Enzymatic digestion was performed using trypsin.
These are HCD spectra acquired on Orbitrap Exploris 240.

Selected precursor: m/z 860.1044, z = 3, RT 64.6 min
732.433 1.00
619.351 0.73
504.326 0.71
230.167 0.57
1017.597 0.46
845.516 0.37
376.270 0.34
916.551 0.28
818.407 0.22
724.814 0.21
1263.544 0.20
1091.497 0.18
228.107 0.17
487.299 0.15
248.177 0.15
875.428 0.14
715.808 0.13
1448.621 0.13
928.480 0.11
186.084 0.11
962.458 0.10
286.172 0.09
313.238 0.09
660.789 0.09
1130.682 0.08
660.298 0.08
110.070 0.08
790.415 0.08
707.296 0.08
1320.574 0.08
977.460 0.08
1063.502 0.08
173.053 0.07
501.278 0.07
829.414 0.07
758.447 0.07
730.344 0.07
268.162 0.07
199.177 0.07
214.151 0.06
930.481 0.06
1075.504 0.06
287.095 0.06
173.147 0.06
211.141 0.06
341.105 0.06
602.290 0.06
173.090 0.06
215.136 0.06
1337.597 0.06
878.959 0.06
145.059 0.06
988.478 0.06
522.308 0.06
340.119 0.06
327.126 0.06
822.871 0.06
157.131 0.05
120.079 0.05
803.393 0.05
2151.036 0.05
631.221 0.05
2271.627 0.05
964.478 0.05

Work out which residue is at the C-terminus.
Lysine [K].

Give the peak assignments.
376.270: y1 +K[+229.1629]
504.326: y2 +Q
619.351: y3 +D
732.433: y4 +L
845.516: y5 +I
916.551: y6 +A
1017.597: y7 +T
1130.682: y8 +I
173.053: b2 +DG
287.095: b3 +N
818.407: b6 +SSK[+229.1629]
875.428: b7 +G
962.458: b8 +S
1091.497: b9 +E
1263.544: b11 +GD
1320.574: b12 +G
660.789: b12²⁺
1448.621: b13 +Q
724.814: b13²⁺
487.299: y2-NH3
715.808: b13-H2O²⁺
822.871: b15-H2O²⁺
145.059: a2
790.415: a6
1063.502: a9
173.090: internal TA
186.084: internal GQ
215.136: internal IT
268.162: internal ITA-H2O
286.172: internal ITA
230.167: intact tag

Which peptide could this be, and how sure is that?
  DGNSSK[+229.1629]GSEGDGQITAILDQK[+229.1629] (prob. 99%)